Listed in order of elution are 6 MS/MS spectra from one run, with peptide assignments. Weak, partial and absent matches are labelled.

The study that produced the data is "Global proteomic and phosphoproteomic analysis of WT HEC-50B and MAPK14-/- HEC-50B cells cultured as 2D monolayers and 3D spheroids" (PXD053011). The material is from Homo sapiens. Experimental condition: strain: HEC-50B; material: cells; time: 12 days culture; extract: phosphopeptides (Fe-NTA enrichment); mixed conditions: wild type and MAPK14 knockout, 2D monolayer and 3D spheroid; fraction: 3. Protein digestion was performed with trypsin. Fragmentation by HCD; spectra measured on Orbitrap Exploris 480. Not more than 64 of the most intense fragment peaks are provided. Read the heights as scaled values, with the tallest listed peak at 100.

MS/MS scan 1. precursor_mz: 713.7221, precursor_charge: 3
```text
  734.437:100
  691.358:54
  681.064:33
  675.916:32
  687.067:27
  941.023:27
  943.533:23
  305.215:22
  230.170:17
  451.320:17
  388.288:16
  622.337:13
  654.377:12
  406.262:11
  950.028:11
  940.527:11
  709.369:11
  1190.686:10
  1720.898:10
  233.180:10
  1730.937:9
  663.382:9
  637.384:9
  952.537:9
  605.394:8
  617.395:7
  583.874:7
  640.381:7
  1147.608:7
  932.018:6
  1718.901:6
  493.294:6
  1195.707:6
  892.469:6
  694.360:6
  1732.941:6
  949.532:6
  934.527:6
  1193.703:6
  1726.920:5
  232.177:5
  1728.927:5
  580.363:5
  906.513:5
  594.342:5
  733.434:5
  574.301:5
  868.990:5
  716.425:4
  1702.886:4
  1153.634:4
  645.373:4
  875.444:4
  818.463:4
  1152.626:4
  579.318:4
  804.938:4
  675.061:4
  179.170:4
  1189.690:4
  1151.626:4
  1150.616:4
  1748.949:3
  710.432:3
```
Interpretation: (tmtpro)-TSES(ph)PSK(tmtpro)PGEK(tmtpro), strong; else (tmtpro)-TSESPS(ph)K(tmtpro)PGEK(tmtpro), very weak
The peaks do not settle the modification site.
Backbone bonds with an ion: 9 of 10; From protein: Isoform 5 of Calpastatin (CAST, P20810-5); Order taken from the database: P5-S6
Peaks accounted for, assuming the first:
mz,ion
734.437,y4
691.358,b4-H3PO4
681.064,parent-H3PO4³⁺
675.916,y7²⁺
305.215,whole tag
451.320,y1
622.337,b3
654.377,b7-H3PO4²⁺
406.262,b1
637.384,y3
617.395,int PSK(tmtpro)
583.874,y5²⁺
493.294,b2
694.360,b7-H2O²⁺
580.363,y2
594.342,a3
716.425,y4-H2O
875.444,b6-H3PO4
818.463,y10-H3PO4²⁺
710.432,y8-H3PO4²⁺

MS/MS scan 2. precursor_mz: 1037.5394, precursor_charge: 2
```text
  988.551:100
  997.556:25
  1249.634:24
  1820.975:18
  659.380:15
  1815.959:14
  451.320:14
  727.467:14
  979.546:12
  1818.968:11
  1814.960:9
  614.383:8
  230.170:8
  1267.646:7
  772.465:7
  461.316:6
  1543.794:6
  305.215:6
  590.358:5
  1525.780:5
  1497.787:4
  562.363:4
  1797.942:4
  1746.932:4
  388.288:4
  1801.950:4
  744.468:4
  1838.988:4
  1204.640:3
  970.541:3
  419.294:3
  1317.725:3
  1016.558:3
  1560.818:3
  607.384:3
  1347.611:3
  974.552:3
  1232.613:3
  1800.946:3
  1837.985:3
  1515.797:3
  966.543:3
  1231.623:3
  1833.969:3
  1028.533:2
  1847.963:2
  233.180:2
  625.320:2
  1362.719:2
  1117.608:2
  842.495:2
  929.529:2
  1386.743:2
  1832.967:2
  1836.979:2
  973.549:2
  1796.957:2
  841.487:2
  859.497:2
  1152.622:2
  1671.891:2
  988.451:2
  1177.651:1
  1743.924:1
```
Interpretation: (tmtpro)-RES(ph)LSTSSDLYK(tmtpro), very strong
Backbone bonds with an ion: 11 of 11; From protein: Pumilio homolog 2 (PUM2, Q8TB72); Order taken from the database: none
Peaks accounted for:
mz,ion
988.551,parent-H3PO4²⁺
1249.634,b9-H3PO4
659.380,b3-H3PO4
451.320,y1
727.467,y3
614.383,y2
772.465,b4-H3PO4
461.316,b1
305.215,whole tag
590.358,b2
1525.780,b11-H3PO4
562.363,a2
1204.640,y8
1317.725,y9
1016.558,y6
1347.611,b9
1515.797,y11-H3PO4
1028.533,parent-H2O²⁺
625.320,b9-H3PO4²⁺
1362.719,b10-H3PO4
1117.608,y7
842.495,y4
929.529,y5
1386.743,y10-H3PO4
859.497,b5-H3PO4

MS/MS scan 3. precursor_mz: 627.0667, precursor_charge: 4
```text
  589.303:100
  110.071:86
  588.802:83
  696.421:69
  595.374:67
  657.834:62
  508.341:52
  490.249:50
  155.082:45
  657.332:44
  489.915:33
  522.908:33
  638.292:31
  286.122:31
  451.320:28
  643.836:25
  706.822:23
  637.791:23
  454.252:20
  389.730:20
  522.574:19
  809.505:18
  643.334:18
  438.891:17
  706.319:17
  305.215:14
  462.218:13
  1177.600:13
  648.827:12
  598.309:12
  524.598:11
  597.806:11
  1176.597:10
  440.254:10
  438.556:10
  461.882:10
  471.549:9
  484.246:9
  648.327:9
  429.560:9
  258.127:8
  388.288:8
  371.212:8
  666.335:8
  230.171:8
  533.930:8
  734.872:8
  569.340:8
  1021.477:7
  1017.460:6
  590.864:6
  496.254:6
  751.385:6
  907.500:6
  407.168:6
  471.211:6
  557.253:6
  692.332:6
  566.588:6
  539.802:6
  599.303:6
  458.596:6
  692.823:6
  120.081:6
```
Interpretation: (tmtpro)-RTFS(ph)EPGDHPGMLTSGK(tmtpro), strong; else (tmtpro)-RT(ph)FSEPGDHPGMLTSGK(tmtpro), very weak
The peaks do not settle the modification site.
Backbone bonds with an ion: 8 of 16; From protein: Uridine-cytidine kinase 1 (UCK1, Q9HA47); Order taken from the database: R1-D8, P10-G11
Peaks accounted for, assuming the first:
mz,ion
589.303,b8-H3PO4²⁺ M+1
110.071,imm(H)
588.802,b8-H3PO4²⁺
696.421,y4
595.374,y3
657.834,b9-H3PO4²⁺ M+1
508.341,y2
155.082,int PG
657.332,b9-H3PO4²⁺
522.908,b11³⁺ M+1
638.292,b8²⁺ M+1
286.122,int PGM
451.320,y1
706.822,b9²⁺ M+1
637.791,b8²⁺
454.252,b5-H3PO4²⁺
389.730,b4-H3PO4²⁺
522.574,b11³⁺
809.505,y5
706.319,b9²⁺
305.215,whole tag
1177.600,b8-H3PO4 M+1
1176.597,b8-H3PO4
471.549,b9³⁺ M+1
907.500,b5-H3PO4
407.168,int PGDH
471.211,b9³⁺
120.081,imm(F)

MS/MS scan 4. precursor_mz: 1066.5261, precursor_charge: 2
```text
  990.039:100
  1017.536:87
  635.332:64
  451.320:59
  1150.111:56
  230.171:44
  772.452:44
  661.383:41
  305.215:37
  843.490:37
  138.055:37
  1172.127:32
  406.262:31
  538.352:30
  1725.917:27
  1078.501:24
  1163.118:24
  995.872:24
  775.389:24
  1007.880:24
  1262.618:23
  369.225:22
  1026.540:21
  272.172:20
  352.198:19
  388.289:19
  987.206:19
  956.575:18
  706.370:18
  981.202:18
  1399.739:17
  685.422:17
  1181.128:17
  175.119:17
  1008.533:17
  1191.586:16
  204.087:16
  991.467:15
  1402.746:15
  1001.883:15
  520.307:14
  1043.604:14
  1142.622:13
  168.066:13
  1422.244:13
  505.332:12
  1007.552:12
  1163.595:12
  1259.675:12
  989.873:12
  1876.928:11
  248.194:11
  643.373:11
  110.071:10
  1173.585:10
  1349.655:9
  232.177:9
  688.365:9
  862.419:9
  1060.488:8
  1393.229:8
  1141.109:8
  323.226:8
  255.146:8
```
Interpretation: (tmtpro)-TNDAS(ph)SESIASFSK(tmtpro), strong
Backbone bonds with an ion: 12 of 13; From protein: STE20-related kinase adapter protein alpha (STRADA, Q7RTN6); Order taken from the database: S6-E7
Peaks accounted for:
mz,ion
1017.536,parent-H3PO4²⁺
635.332,b3
451.320,y1
772.452,y4
305.215,whole tag
843.490,y5
406.262,b1
538.352,y2
1078.501,b8-H3PO4
775.389,b5-H3PO4
1262.618,b10-H3PO4
956.575,y6
706.370,b4
1399.739,y11-H3PO4
685.422,y3
1191.586,b9-H3PO4
991.467,b7-H3PO4
520.307,b2
1043.604,y7
1259.675,y9
1349.655,b11-H3PO4
688.365,b4-H2O
862.419,b6-H3PO4

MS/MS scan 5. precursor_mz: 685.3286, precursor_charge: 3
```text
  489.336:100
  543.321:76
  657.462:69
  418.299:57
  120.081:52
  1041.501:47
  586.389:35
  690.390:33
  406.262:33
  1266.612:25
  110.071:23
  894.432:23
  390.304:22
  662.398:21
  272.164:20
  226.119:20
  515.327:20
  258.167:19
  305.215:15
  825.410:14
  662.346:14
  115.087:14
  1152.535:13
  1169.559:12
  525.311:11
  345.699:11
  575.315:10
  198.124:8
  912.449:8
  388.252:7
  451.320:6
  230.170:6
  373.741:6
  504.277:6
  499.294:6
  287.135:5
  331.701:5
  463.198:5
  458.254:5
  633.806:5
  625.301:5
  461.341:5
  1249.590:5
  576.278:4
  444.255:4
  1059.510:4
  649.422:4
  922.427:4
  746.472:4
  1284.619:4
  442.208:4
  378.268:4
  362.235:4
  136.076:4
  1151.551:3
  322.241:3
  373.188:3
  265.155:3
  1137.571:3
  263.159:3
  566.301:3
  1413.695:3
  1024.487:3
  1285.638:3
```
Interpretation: (tmtpro)-THFPQFS(ph)YSASIRE, very strong
Backbone bonds with an ion: 8 of 13; From protein: RAC-beta serine/threonine-protein kinase (AKT2, P31751); Order taken from the database: P4-Q5, F6-S7, S11-E14
Peaks accounted for:
mz,ion
543.321,b2
120.081,imm(F)
1041.501,y9-H3PO4
690.390,b3
406.262,b1
1266.612,y11-H3PO4
110.071,imm(H)
894.432,y8-H3PO4
662.398,a3
272.164,b2²⁺
226.119,int PQ
515.327,a2
305.215,whole tag
825.410,y7
662.346,y6
1169.559,y10-H3PO4
525.311,b2-H2O
345.699,b3²⁺
575.315,y5
198.124,int PQ-CO
504.277,y4
287.135,y2-NH3
458.254,b5²⁺
633.806,y11-H3PO4²⁺
378.268,a1
136.076,imm(Y)
373.188,int FPQ
263.159,b2-H2O²⁺
566.301,b7-H3PO4²⁺

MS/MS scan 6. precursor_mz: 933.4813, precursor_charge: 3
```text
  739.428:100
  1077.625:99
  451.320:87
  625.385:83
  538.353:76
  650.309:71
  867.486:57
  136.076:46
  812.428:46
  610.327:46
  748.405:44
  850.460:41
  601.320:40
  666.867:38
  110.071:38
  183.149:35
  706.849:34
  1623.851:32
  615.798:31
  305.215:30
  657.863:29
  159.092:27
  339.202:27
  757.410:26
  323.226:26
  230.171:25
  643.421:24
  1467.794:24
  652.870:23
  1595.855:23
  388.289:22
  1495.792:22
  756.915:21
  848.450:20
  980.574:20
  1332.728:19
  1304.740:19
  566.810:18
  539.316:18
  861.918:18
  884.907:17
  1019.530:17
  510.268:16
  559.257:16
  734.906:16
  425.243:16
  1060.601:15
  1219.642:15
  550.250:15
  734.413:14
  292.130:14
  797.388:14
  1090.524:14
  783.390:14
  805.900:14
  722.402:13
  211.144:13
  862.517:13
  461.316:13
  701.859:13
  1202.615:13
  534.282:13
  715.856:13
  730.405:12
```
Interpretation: (tmtpro)-RLSC(cam)S(ph)ELSLYQPLQNSSK(tmtpro), weak; else (tmtpro)-RLS(ph)C(cam)SELSLYQPLQNSSK(tmtpro), very weak
The peaks do not settle the modification site.
From protein: Tyrosine-protein phosphatase non-receptor type 13 (PTPN13, Q12923)
Peaks accounted for, assuming the first:
mz,ion
739.428,y4
1077.625,y7
451.320,y1
625.385,y3
538.353,y2
650.309,b8-H2O²⁺
867.486,y5
136.076,imm(Y)
812.428,b11-H3PO4²⁺
610.327,b8-H3PO4²⁺
748.405,b10-H3PO4²⁺
850.460,y5-NH3
666.867,b9-H3PO4²⁺
183.149,int PL-CO
706.849,b9-H2O²⁺
1623.851,b11-H3PO4
615.798,b7²⁺
305.215,whole tag
339.202,int QPL
643.421,b3-H2O
1495.792,b10-H3PO4
980.574,y6
1332.728,b9-H3PO4
566.810,b7-H3PO4²⁺
539.316,y7²⁺
1019.530,b6-H3PO4
510.268,b6-H3PO4²⁺
559.257,b6²⁺
425.243,y5-H2O²⁺
1060.601,y7-NH3
1219.642,b8-H3PO4
550.250,b6-H2O²⁺
292.130,int YQ
797.388,b10²⁺
722.402,y4-NH3
211.144,int PL
461.316,b1
715.856,b9²⁺